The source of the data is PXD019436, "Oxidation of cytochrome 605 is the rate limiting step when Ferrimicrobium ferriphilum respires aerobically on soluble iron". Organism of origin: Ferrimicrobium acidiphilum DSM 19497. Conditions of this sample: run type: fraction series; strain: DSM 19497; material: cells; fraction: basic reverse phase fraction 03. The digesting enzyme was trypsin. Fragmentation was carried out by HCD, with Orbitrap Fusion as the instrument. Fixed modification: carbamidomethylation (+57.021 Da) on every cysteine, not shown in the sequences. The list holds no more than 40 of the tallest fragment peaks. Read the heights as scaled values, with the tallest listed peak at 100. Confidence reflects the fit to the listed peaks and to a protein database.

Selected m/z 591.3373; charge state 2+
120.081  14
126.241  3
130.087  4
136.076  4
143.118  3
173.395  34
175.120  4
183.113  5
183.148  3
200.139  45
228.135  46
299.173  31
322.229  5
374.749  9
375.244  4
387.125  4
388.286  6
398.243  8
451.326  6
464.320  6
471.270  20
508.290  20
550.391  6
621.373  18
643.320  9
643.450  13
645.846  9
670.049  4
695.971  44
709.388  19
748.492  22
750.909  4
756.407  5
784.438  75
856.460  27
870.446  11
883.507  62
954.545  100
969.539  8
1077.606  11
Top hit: NLAVYIGYLR (firm)
Modified residues: none
Elemental formula: C56H88N14O14
Calculated monoisotopic mass: 1180.6604 Da
Bonds covered: 6 of 9
Protein match: Response regulator MprA (mprA, A0A0D8FVA1)
Location: 198-207
Precursor neutral mass: 1180.660 Da
Peak labels: [(954.545, "y8"), (784.438, "y6"), (883.507, "y7"), (228.135, "b2"), (200.139, "a2"), (299.173, "b3"), (508.290, "y4"), (621.373, "y5"), (398.243, "b4"), (175.120, "y1"), (136.076, "immonium Y")]